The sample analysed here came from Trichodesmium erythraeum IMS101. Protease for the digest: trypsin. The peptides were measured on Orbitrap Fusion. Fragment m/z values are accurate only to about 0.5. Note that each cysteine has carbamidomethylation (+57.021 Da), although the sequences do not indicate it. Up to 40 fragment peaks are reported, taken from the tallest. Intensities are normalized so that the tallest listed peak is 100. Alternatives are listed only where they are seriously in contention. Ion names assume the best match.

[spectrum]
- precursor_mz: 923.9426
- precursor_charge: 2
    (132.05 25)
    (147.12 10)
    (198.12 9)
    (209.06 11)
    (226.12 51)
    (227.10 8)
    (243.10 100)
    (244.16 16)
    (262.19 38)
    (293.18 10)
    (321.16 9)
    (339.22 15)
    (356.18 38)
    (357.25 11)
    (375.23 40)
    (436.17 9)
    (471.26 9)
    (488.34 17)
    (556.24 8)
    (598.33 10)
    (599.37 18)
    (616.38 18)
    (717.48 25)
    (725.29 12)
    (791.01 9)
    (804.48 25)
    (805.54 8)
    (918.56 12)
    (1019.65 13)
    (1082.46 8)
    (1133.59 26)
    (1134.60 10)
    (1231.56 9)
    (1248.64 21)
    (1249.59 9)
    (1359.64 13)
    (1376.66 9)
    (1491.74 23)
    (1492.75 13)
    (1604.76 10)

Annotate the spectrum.
147.12	y1 +K
262.19	y2 +D
375.23	y3 +I
488.34	y4 +I
616.38	y5 +Q
717.48	y6 +T
804.48	y7 +S
918.56	y8 +N
1019.65	y9 +T
1133.59	y10 +N
1248.64	y11 +D
1376.66	y12 +Q
1491.74	y13 +D
1604.76	y14 +I
243.10	b2 +NQ
356.18	b3 +I
471.26	b4 +D
1231.56	b11
1359.64	b12 +Q
598.33	y5-H2O
226.12	b2-NH3
339.22	b3-NH3
599.37	b5 or y5-NH3
805.54	y7 isotope
1134.60	y10 isotope
1249.59	y11 isotope
1492.75	y13 isotope

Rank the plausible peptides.
NQIDQDNTNSTQIIDK
Match confidence: 99%

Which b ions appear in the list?
b2, b3, b4, b11 and b12.

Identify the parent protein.
DUF4382 domain-containing protein (Tery_2785, Q110V8), residues 29 to 44.